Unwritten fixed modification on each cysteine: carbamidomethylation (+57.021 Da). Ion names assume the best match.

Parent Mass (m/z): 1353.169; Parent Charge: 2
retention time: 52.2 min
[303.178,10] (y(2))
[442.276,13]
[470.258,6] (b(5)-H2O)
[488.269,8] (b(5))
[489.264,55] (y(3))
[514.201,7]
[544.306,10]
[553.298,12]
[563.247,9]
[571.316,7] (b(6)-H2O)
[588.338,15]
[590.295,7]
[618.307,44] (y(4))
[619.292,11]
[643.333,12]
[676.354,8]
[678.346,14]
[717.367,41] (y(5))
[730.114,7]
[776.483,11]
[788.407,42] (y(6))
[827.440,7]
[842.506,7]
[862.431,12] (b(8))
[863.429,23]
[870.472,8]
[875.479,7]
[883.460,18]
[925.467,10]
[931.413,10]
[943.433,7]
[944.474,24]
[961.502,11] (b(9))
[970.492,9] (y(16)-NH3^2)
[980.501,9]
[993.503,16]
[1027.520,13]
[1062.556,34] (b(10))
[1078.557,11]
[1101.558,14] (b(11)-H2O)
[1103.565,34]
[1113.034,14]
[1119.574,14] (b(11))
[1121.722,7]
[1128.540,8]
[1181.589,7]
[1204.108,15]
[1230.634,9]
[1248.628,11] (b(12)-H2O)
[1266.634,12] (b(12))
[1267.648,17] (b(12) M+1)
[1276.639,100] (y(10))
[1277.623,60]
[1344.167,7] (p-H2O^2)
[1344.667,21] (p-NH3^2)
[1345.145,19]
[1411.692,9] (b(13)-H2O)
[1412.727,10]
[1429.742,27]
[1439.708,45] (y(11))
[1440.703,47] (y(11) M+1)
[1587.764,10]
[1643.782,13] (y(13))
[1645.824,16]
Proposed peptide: STLSVTCLVTGFYPDYIAVEWQR
Probability correct: 99%
Modifications: only the fixed ones
Molecular formula: C124H185N29O37S
Matched intensity: 52%
Bond coverage: 12 of 22
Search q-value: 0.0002

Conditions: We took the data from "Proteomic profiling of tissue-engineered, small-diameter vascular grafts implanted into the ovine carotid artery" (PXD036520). Sample origin: Ovis aries. The protease used was trypsin. The instrument used was timsTOF Pro.